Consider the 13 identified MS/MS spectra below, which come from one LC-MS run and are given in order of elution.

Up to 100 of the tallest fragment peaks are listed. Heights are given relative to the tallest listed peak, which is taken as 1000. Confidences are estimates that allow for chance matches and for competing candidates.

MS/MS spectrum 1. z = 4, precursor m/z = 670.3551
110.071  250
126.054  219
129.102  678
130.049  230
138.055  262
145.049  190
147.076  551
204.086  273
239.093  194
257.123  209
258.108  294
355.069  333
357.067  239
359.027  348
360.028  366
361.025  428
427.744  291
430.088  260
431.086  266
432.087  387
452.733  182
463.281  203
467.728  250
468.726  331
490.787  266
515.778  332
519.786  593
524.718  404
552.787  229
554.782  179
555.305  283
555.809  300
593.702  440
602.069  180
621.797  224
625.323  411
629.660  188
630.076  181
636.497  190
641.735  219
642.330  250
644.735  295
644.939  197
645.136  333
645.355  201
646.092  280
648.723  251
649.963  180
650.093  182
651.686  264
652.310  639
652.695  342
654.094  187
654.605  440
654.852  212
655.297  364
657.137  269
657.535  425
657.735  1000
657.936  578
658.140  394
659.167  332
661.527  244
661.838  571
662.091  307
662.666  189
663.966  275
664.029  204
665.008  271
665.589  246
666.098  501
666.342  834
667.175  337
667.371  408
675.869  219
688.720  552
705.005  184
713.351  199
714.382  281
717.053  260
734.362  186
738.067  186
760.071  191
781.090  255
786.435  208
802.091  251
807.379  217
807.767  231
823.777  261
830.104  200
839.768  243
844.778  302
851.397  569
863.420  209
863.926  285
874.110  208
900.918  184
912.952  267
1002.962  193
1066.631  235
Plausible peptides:
* KRELQQAVLHM[Oxidation]EQRKQQQQQQ (prob. 0.90)
Formula: C110H188N40O36S; Bonds covered: 6 of 20; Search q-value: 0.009
What each peak is: 110.07 -> imm H, 130.05 -> y1-NH3, 147.08 -> y1, 257.12 -> y2-H2O, 258.11 -> y2-NH3, 427.74 -> b7++, 666.10 -> prec-NH3++++, 675.87 -> b11++, 802.09 -> b19+++, 844.78 -> b20+++, 863.42 -> y13++, 863.93 -> y13++ isotope, 912.95 -> y14++, 1066.63 -> b9

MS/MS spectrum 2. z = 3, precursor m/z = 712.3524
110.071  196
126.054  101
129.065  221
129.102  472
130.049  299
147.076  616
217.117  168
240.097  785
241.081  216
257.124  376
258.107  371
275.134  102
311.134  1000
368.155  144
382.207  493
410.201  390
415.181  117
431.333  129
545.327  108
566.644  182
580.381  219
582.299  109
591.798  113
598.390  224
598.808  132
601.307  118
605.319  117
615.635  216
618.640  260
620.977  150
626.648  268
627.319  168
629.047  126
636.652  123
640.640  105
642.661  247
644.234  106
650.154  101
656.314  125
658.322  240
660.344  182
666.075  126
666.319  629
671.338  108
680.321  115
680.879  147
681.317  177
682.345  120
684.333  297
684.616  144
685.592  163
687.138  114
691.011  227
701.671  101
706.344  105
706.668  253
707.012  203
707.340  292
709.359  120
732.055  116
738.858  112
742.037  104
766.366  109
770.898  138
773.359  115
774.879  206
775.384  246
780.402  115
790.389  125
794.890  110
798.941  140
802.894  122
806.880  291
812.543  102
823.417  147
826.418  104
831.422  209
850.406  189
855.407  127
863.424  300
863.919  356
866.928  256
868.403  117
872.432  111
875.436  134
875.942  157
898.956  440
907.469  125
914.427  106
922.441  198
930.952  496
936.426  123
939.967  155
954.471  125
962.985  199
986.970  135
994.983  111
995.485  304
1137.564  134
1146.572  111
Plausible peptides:
* [Gln->pyro-Glu]-QQAVLHM[Oxidation]EQRKQQQQQQ (prob. 0.99)
Formula: C87H143N31O30S; Bonds covered: 10 of 16; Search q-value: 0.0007
What each peak is: 110.07 -> imm H, 129.07 -> y1-H2O, 130.05 -> y1-NH3, 147.08 -> y1, 240.10 -> b2, 257.12 -> y2-H2O, 258.11 -> y2-NH3, 275.13 -> y2, 311.13 -> b3, 382.21 -> a4, 410.20 -> b4, 591.80 -> y9-NH3++, 656.31 -> y10-NH3++, 660.34 -> b6, 691.01 -> prec-CH4SO+++, 706.34 -> prec-H2O+++, 706.67 -> prec-NH3+++, 774.88 -> y12-CH4SO++, 775.38 -> y12-CH4SO++ isotope, 802.89 -> b13++, 806.88 -> y12++, 831.42 -> y13-CH4SO++, 863.42 -> y13++, 863.92 -> y13++ isotope, 866.93 -> b14++, 922.44 -> b15-NH3++, 930.95 -> b15++, 936.43 -> b8, 939.97 -> y15-NH3++, 994.98 -> b16++

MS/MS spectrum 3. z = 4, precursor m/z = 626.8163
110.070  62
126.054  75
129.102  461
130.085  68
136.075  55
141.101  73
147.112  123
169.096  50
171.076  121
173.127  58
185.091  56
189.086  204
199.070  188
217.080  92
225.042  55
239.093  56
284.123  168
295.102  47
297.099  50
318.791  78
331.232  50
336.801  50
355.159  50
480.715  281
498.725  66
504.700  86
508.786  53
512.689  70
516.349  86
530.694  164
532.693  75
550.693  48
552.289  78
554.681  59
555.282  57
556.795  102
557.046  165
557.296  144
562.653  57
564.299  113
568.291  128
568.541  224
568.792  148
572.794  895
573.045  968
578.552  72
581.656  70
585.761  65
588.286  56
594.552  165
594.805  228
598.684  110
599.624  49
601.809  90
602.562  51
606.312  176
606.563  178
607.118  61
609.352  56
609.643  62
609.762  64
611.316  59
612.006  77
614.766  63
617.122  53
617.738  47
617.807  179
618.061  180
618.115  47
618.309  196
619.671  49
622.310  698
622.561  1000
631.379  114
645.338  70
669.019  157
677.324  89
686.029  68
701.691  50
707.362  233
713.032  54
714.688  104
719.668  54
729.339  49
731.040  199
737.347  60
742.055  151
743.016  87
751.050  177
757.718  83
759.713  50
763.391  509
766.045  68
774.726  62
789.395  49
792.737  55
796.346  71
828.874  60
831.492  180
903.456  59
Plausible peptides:
* ESPADAKDAARDM[Oxidation]NGKSLDGKAIK (prob. 0.99)
Formula: C102H174N32O39S; Bonds covered: 13 of 23; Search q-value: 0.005
What each peak is: 129.10 -> y1-H2O, 130.09 -> y1-NH3, 147.11 -> y1, 189.09 -> a2, 199.07 -> b2-H2O, 217.08 -> b2, 284.12 -> internal-PAD, 331.23 -> y3, 355.16 -> internal-PADA, 516.35 -> y5, 564.30 -> y16+++, 572.79 -> y22++++, 573.05 -> y22++++ isotope, 594.55 -> y23++++, 594.81 -> y23++++ isotope, 622.31 -> prec-H2O++++, 622.56 -> prec-NH3++++, 631.38 -> y6, 645.34 -> y18+++, 669.02 -> y19+++, 707.36 -> y20+++, 731.04 -> y21+++, 763.39 -> y22+++, 796.35 -> b8-H2O, 831.49 -> y8, 903.46 -> y17++

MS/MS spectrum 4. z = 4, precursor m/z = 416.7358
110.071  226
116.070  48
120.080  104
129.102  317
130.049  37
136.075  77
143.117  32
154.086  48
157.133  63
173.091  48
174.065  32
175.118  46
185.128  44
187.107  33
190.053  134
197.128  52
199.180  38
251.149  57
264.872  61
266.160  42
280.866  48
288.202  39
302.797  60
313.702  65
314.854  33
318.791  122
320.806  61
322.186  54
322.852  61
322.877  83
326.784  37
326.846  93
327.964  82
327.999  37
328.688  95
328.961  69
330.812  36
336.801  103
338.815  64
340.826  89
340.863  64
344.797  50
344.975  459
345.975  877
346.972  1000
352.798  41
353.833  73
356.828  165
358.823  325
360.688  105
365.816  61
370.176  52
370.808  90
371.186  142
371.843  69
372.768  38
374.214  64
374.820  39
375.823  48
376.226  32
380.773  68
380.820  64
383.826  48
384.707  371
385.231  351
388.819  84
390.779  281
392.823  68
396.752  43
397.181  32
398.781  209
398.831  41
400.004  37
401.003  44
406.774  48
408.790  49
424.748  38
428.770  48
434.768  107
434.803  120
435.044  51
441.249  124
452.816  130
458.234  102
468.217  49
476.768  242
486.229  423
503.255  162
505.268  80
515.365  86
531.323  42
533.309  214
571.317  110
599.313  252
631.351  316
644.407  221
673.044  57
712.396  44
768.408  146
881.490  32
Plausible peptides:
* EREAILAIHKEAQR (prob. 0.99)
Formula: C71H122N24O22; Bonds covered: 9 of 13; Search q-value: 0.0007
What each peak is: 110.07 -> imm H, 175.12 -> y1, 322.19 -> internal-AIH, 374.21 -> y3, 384.71 -> y6++, 397.18 -> b3-H2O, 441.25 -> y7++, 458.23 -> a4, 468.22 -> b4-H2O, 476.77 -> y8++, 486.23 -> b4, 503.26 -> y4, 533.31 -> y9++, 571.32 -> a5, 599.31 -> b5, 631.35 -> y5, 712.40 -> b6, 768.41 -> y6, 881.49 -> y7

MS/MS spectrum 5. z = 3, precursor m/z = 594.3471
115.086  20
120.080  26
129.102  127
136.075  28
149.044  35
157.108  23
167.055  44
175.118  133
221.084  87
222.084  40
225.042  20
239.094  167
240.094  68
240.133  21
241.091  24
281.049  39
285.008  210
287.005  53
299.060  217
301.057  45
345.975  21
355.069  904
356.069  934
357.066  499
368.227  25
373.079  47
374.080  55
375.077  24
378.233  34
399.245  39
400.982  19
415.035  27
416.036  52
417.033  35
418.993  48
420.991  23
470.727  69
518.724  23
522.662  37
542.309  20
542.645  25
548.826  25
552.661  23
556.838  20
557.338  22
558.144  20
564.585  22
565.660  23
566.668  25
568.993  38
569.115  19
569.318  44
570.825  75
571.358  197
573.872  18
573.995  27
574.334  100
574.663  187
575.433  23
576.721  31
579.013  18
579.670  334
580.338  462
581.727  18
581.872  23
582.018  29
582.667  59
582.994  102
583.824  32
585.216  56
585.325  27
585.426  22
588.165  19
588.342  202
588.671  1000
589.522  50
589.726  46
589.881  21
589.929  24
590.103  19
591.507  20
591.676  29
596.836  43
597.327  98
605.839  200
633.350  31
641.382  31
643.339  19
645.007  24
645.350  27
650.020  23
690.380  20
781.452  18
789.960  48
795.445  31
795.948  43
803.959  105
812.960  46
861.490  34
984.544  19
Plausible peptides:
* RAGTVRRQAVDVSPLR (prob. 0.90)
Formula: C74H133N29O22; Bonds covered: 5 of 15; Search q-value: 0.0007
What each peak is: 157.11 -> y1-H2O, 175.12 -> y1, 368.23 -> y3-NH3, 399.25 -> b7++, 542.31 -> y15+++, 542.65 -> y15+++ isotope, 570.83 -> y10++, 571.36 -> y5, 588.34 -> prec-H2O+++, 588.67 -> prec-NH3+++, 596.84 -> b11-H2O++, 597.33 -> b11-NH3++, 605.84 -> b11++, 641.38 -> b6, 690.38 -> b13-NH3++, 795.45 -> b15-NH3++, 795.95 -> b15-NH3++ isotope, 803.96 -> b15++, 812.96 -> y15++, 984.54 -> y9

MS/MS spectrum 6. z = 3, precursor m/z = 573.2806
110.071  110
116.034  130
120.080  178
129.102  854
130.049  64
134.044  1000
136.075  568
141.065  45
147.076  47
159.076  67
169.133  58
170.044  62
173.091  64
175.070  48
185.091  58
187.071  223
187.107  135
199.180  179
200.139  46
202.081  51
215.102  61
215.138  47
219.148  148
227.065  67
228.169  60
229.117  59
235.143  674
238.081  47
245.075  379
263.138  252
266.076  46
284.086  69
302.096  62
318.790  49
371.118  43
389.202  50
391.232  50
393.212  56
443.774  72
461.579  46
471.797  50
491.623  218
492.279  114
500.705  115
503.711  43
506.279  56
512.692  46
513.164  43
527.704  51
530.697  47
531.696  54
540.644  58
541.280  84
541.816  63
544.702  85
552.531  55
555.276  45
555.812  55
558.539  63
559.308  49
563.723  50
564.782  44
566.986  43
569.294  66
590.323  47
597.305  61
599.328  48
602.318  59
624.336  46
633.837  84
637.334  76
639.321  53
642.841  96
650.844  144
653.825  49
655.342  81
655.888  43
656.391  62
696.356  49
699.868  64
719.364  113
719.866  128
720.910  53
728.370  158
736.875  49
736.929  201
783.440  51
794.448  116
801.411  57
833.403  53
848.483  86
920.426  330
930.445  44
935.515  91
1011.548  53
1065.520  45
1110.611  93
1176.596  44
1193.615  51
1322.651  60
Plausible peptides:
* YVKTYKIDVSSNGED (prob. 0.99)
Formula: C75H116N18O28; Bonds covered: 12 of 14; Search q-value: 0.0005
What each peak is: 116.03 -> y1-H2O, 134.04 -> y1, 136.08 -> imm Y, 147.08 -> internal-SS-CO, 159.08 -> internal-GE-CO, 175.07 -> internal-SS, 187.07 -> internal-GE, 187.11 -> internal-VS, 202.08 -> internal-SN, 215.10 -> internal-DV, 228.17 -> internal-VK, 229.12 -> internal-ID, 235.14 -> a2, 245.08 -> y2-H2O, 263.14 -> b2, 302.10 -> y3-H2O, 391.23 -> b3, 393.21 -> internal-KTY, 492.28 -> b4, 506.28 -> b8++, 555.81 -> b9++, 590.32 -> b10-H2O++, 599.33 -> b10++, 633.84 -> b11-H2O++, 637.33 -> b5-H2O, 642.84 -> b11++, 655.34 -> b5, 699.87 -> b12++, 719.36 -> b13-H2O++, 719.87 -> b13-NH3++, 728.37 -> b13++, 783.44 -> b6, 1011.55 -> b8, 1110.61 -> b9

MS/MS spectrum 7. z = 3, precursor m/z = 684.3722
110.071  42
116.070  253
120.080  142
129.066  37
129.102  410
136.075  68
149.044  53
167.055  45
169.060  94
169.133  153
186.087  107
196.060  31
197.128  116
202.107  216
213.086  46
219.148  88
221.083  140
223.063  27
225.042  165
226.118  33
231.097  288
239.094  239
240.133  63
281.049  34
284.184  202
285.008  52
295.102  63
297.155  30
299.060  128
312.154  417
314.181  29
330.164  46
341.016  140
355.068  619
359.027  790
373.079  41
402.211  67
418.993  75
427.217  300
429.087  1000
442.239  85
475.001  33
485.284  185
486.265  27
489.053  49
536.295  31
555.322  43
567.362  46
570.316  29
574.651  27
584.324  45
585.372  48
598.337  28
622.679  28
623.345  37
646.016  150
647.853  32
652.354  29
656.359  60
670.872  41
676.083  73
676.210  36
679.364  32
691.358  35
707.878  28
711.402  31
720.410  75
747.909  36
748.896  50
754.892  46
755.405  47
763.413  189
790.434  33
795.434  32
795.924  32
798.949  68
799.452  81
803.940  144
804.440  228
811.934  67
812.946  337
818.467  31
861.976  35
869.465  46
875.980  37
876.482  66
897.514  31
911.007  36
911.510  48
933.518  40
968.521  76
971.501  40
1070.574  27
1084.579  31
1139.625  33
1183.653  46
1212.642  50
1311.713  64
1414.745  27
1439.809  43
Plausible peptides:
* GQKQIWRIEGSNKVPVDP (prob. 0.99)
Formula: C91H147N27O27; Bonds covered: 10 of 17; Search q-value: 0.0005
What each peak is: 116.07 -> y1, 169.06 -> b2-NH3, 186.09 -> b2, 213.09 -> y2-H2O, 231.10 -> y2, 297.16 -> b3-NH3, 312.15 -> y3-H2O, 314.18 -> b3, 330.16 -> y3, 427.22 -> y4, 442.24 -> b4, 555.32 -> b5, 570.32 -> b9++, 584.32 -> internal-QIWR, 622.68 -> y16+++, 748.90 -> y13++, 754.89 -> b13-NH3++, 763.41 -> b13++, 803.94 -> b14-H2O++, 804.44 -> b14-NH3++, 812.95 -> b14++, 869.47 -> y15++, 911.01 -> b16++, 911.51 -> b16++ isotope, 933.52 -> y16++, 968.52 -> b17++, 1139.63 -> b9

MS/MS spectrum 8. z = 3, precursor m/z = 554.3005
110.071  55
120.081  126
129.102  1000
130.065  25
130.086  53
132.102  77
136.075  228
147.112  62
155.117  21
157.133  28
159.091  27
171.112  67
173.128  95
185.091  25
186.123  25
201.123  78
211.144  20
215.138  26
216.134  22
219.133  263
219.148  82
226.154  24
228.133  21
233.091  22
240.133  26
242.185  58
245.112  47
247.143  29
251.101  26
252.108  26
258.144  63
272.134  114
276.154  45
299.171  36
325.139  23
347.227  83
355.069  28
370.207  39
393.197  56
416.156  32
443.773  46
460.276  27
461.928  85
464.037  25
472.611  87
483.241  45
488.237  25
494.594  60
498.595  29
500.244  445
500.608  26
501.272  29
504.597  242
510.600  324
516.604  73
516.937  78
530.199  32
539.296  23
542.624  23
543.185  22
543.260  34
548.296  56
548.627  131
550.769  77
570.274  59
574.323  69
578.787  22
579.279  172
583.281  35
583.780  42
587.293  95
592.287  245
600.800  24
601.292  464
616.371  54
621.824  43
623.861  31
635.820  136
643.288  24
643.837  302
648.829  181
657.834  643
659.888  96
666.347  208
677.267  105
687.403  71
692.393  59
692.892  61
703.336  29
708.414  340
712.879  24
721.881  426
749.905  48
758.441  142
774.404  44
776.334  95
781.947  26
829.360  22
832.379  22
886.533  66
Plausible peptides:
* RDRDLEVDTTLKSL (prob. 0.99)
Formula: C69H121N21O26; Bonds covered: 9 of 13; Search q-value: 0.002
What each peak is: 132.10 -> y1, 201.12 -> y2-H2O, 219.13 -> y2, 272.13 -> b2, 347.23 -> y3, 393.20 -> b6++, 500.24 -> b8++, 543.26 -> b4, 548.30 -> prec-H2O+++, 548.63 -> prec-NH3+++, 550.77 -> b9++, 592.29 -> b10-H2O++, 601.29 -> b10++, 648.83 -> b11-H2O++, 657.83 -> b11++, 712.88 -> b12-H2O++, 721.88 -> b12++

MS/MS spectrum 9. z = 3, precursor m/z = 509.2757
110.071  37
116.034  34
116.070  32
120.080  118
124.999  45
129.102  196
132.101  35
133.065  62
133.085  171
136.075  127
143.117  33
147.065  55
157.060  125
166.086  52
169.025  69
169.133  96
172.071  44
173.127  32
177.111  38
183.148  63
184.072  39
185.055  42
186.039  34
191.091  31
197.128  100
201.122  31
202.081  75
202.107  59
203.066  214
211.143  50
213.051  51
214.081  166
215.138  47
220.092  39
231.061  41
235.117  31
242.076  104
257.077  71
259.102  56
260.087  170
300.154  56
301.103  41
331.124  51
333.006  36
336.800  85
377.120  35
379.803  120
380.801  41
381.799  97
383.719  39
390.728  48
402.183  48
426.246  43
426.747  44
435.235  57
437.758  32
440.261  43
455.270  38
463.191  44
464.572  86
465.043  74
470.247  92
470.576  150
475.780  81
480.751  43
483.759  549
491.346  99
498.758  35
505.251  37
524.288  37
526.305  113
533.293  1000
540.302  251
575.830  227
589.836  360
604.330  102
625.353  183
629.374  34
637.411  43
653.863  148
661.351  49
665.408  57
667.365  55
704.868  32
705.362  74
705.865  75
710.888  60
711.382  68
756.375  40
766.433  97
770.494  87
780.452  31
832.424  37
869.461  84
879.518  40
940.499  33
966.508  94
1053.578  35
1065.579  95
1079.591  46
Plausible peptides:
* VPLYRHIADLAGNS (prob. 0.99)
Formula: C68H108N20O20; Bonds covered: 10 of 13; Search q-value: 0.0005
What each peak is: 110.07 -> imm H, 136.08 -> imm Y, 169.13 -> a2, 197.13 -> b2, 202.08 -> y2-H2O, 203.07 -> y2-NH3, 220.09 -> y2, 259.10 -> y3-H2O, 260.09 -> y3-NH3, 300.15 -> internal-IAD, 331.12 -> y4-NH3, 383.72 -> b6++, 440.26 -> b7++, 475.78 -> b8++, 524.29 -> b9-H2O++, 533.29 -> b9++, 589.84 -> b10++, 625.35 -> b11++, 629.37 -> b5, 653.86 -> b12++, 667.37 -> internal-PLYRH, 704.87 -> y13-H2O++, 705.36 -> y13-NH3++, 705.87 -> y13-NH3++ isotope, 710.89 -> b13++, 766.43 -> b6, 780.45 -> internal-PLYRHI, 879.52 -> b7, 1065.58 -> b9

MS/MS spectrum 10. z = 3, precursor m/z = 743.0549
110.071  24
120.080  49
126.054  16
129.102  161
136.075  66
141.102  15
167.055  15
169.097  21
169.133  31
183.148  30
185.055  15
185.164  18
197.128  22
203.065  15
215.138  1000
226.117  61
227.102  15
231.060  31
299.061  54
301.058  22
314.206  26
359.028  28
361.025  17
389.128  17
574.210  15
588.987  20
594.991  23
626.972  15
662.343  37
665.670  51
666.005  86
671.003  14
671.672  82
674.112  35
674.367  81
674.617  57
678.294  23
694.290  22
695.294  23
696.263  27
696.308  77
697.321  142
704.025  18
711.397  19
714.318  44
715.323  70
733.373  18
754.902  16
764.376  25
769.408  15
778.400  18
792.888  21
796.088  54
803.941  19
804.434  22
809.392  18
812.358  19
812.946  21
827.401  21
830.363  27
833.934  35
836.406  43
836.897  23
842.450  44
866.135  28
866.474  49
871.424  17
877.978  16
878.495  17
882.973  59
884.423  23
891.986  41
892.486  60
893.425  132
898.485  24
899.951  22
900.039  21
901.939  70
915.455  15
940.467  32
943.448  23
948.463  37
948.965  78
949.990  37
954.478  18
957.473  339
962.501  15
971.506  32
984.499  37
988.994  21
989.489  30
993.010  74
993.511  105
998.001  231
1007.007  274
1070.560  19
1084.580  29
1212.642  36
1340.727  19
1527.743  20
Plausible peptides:
* DDGTGQKQIWRIEGSNKVPV (prob. 0.99)
Formula: C96H155N29O32; Bonds covered: 11 of 19; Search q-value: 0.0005
What each peak is: 197.13 -> y2-H2O, 203.07 -> a2, 215.14 -> y2, 231.06 -> b2, 314.21 -> y3, 389.13 -> b4, 574.21 -> b6, 764.38 -> b13++, 792.89 -> b14++, 812.36 -> b8-H2O, 827.40 -> b15-H2O++, 830.36 -> b8, 836.41 -> b15++, 884.42 -> b16-H2O++, 893.43 -> b16++, 943.45 -> b9, 948.46 -> b17-H2O++, 948.97 -> b17-NH3++, 957.47 -> b17++, 998.00 -> b18-H2O++, 1007.01 -> b18++, 1527.74 -> b13

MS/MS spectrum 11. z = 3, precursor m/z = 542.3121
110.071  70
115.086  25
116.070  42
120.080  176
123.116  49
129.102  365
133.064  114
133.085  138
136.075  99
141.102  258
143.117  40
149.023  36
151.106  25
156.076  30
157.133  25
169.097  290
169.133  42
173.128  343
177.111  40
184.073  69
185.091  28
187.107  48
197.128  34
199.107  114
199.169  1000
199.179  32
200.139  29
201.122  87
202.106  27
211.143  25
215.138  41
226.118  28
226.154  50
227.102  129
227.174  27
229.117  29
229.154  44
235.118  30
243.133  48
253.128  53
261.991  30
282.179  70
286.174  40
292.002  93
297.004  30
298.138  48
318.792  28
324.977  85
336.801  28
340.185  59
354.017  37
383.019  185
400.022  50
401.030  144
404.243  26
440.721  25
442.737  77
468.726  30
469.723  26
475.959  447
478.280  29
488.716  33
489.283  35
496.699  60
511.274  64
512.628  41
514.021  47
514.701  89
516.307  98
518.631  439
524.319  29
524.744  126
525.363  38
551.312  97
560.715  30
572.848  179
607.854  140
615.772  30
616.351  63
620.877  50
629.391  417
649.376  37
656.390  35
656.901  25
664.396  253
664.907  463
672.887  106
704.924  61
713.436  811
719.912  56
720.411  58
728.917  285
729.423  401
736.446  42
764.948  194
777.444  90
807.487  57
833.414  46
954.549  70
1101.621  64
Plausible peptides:
* APELLFFAKRYKAA (prob. 0.99)
Formula: C79H121N19O18; Bonds covered: 8 of 13; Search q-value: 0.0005
What each peak is: 120.08 -> imm F, 136.08 -> imm Y, 141.10 -> a2, 169.10 -> b2, 298.14 -> b3, 404.24 -> y7++, 518.63 -> y13+++, 551.31 -> y9++, 607.85 -> y10++, 664.40 -> y11++, 719.91 -> y12-H2O++, 720.41 -> y12-NH3++, 728.92 -> y12++, 729.42 -> y12++ isotope, 736.45 -> y6, 777.44 -> y13++, 807.49 -> y7, 954.55 -> y8, 1101.62 -> y9

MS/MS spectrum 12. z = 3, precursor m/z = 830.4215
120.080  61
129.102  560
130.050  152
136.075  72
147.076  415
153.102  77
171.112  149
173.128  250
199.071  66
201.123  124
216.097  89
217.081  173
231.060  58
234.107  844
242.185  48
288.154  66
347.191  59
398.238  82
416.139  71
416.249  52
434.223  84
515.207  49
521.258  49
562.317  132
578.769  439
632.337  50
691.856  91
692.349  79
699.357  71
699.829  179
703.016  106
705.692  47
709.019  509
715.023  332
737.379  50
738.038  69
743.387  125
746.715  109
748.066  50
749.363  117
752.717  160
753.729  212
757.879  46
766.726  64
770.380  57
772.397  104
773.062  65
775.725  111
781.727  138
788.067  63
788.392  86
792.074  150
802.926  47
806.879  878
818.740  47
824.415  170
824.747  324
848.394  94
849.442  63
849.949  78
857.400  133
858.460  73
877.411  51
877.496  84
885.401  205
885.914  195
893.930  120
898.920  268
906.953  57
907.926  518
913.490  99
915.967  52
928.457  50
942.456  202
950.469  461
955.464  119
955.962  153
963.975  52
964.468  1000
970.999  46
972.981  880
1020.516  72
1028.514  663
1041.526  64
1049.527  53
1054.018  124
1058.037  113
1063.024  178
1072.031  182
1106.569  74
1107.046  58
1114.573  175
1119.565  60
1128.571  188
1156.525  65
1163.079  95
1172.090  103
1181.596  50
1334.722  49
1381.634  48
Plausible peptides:
* DDANVVRDRDLEVDTTLKSLSQ (prob. 0.99)
Formula: C102H173N31O41; Bonds covered: 18 of 21; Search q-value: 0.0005
What each peak is: 130.05 -> y1-NH3, 147.08 -> y1, 173.13 -> internal-SL-CO, 201.12 -> internal-SL, 216.10 -> y2-H2O, 217.08 -> y2-NH3, 231.06 -> b2, 234.11 -> y2, 242.19 -> internal-LK, 288.15 -> internal-SLS, 347.19 -> y3, 416.14 -> b4, 416.25 -> internal-KSLS, 434.22 -> y4, 515.21 -> b5, 521.26 -> b9++, 562.32 -> y5, 578.77 -> b10++, 699.83 -> b12++, 749.36 -> b13++, 753.73 -> y20+++, 770.38 -> b7, 792.07 -> y21+++, 802.93 -> y14++, 806.88 -> b14++, 824.42 -> prec-H2O+++, 824.75 -> prec-NH3+++, 848.39 -> b15-H2O++, 857.40 -> b15++, 877.50 -> y8, 885.40 -> b8, 898.92 -> b16-H2O++, 907.93 -> b16++, 955.46 -> b17-H2O++, 955.96 -> b17-NH3++, 964.47 -> b17++, 1028.51 -> b18++, 1063.02 -> b19-H2O++, 1072.03 -> b19++, 1119.57 -> b20-H2O++, 1128.57 -> b20++, 1156.53 -> b10, 1163.08 -> b21-H2O++, 1172.09 -> b21++, 1381.63 -> b12-NH3

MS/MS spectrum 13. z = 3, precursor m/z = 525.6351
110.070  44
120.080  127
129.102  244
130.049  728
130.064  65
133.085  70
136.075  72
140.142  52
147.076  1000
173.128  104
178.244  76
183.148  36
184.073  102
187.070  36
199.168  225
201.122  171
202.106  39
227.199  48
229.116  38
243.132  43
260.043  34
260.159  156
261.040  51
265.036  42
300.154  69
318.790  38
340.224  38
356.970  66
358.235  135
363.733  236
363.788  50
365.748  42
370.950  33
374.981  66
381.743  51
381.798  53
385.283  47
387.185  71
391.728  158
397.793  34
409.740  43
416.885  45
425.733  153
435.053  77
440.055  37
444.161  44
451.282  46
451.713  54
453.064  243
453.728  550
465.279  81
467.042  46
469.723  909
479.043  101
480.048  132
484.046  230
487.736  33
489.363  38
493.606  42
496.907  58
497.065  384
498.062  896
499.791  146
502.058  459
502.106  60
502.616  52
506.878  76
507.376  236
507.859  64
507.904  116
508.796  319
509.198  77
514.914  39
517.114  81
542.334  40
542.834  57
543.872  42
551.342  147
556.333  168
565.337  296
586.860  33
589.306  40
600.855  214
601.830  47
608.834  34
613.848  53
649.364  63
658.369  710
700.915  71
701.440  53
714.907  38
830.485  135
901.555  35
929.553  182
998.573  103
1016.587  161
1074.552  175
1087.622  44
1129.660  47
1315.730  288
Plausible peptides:
* LKGRVFEVSLADLQ (prob. 0.99)
Formula: C71H119N19O21; Bonds covered: 8 of 13; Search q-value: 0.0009
What each peak is: 120.08 -> imm F, 130.05 -> y1-NH3, 147.08 -> y1, 243.13 -> y2-NH3, 260.16 -> y2, 300.15 -> internal-LAD, 387.19 -> internal-SLAD, 465.28 -> b8++, 499.79 -> b9-H2O++, 508.80 -> b9++, 556.33 -> b10-H2O++, 565.34 -> b10++, 600.86 -> b11++, 649.36 -> b12-H2O++, 658.37 -> b12++, 701.44 -> b6, 714.91 -> b13++, 830.49 -> b7, 901.56 -> a8, 929.55 -> b8, 998.57 -> b9-H2O, 1016.59 -> b9, 1129.66 -> b10, 1315.73 -> b12

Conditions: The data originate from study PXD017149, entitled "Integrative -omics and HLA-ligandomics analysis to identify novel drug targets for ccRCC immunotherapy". Biological source: Homo sapiens. Sample details: material: tumor tissue; clinical group: clear cell renal cell carcinoma; extract: HLA class II peptides (Tü39 and L243 immunoprecipitation). The spectra come from peptides that were not subjected to protease digestion. Fragmentation by HCD; spectra measured on LTQ Orbitrap.